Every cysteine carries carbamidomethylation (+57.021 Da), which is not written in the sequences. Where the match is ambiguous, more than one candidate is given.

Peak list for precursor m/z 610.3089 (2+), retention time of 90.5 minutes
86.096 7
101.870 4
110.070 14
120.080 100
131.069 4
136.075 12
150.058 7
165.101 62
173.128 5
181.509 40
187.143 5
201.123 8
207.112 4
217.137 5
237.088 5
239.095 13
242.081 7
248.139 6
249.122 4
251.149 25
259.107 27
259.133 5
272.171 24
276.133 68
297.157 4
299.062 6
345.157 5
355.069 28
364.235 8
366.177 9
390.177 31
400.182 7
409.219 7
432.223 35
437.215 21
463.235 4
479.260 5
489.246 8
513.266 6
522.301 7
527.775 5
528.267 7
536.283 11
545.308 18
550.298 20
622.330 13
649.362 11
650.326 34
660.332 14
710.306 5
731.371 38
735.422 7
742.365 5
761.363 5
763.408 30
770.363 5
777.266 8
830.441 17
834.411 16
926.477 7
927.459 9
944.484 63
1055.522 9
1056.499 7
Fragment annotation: y3 = 432.223, y4 = 545.308, y5 = 660.332, y6 = 731.371, y7 = 830.441, y8 = 944.484, b2 = 276.133, b3 = 390.177, b4 = 489.246, y8-H2O = 926.477, y8-NH3 = 927.459, y9-NH3 = 1055.522, b2-NH3 = 259.107, a2 = 248.139, internal LH = 251.149, internal LHL = 364.235, internal DLH = 366.177, internal NVAD = 400.182, internal ADLH = 437.215, internal DLHL = 479.260, immonium L/I = 86.096, immonium H = 110.070, immonium F = 120.080, immonium Y = 136.075
Rank 1: FQNVADLHLY
Confidence: very strong, 99%
Modifications: none; Molecular formula: C57H82N14O16; Calculated mass: 1218.6033 Da; Precursor error: -0.1 ppm; Share of listed intensity explained: 55%; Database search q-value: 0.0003; Species: Homo sapiens; Order not fixed by the main ion series: F1-Q2, H8-Y10

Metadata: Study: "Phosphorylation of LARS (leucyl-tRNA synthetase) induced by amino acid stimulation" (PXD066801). Species: Homo sapiens. Recorded for this sample: strain: HEK293T; material: cells; genotype: overexpression of FLAG-tagged LARS; extract: anti-FLAG affinity purification, in-gel digest of LARS band. Protein cleavage by trypsin. Analysis was carried out on Orbitrap Eclipse.